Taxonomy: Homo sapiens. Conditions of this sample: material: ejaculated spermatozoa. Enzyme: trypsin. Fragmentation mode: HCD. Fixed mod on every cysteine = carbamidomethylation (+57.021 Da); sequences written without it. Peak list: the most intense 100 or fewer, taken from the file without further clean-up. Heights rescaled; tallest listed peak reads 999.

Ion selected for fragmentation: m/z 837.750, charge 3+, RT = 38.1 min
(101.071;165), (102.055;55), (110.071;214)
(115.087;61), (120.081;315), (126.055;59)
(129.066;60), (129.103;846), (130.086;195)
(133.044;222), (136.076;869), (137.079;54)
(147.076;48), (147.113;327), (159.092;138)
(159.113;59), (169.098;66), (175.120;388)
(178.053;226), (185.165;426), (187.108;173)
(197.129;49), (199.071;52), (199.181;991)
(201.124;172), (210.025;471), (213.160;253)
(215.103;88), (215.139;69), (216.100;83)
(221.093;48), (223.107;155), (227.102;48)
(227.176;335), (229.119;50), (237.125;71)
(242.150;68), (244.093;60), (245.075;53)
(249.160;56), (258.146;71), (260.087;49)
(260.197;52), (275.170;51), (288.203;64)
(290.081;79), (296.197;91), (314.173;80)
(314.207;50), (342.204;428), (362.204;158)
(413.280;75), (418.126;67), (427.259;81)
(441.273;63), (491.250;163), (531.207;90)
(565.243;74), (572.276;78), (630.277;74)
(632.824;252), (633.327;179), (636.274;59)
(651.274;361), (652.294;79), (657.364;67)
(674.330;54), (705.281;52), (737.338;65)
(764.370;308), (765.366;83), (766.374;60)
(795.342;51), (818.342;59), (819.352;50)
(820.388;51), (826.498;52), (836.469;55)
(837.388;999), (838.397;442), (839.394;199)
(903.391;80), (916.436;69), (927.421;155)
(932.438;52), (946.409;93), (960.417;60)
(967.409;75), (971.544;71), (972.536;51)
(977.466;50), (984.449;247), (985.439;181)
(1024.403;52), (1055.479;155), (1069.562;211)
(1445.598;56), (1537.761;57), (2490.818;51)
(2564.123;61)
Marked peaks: 101.071 is Imm-Q, 102.055 is Imm-E, 129.103 is y1-H2O, 130.086 is y1-NH3, 133.044 is Imm-C(cam), 136.076 is Imm-Y, 137.079 is Imm-Y isotope, 147.113 is y1, 199.181 is a2, 227.176 is b2, 237.125 is y4-H2O++, 244.093 is internal DAG, 258.146 is y2-NH3, 260.087 is internal GSD, 275.170 is y2, 314.173 is internal DVV, 314.207 is a3, 342.204 is b3, 362.204 is y3, 427.259 is internal IDVV, 441.273 is b4, 491.250 is y4, 651.274 is y5, 764.370 is y6, 826.498 is b8, 927.421 is y7, 967.409 is y8-NH3, 977.466 is y18-H2O++, 984.449 is y8, 1055.479 is y9
First choice: IIDVVKTGIEQ[+0.9840]GSDAGYLCESQK
ID confidence: fair
Alternative assignments: IIDVVKTGIEQGSDAGYLCESQK isolated at M+1 (speculative)
Deamidation and a 13C precursor both add about 1 Da.
Protein match: Trifunctional enzyme subunit alpha, mitochondrial (HADHA, P40939); Location: 304-326; Taxon: Homo sapiens; Measured neutral mass: 2510.228 Da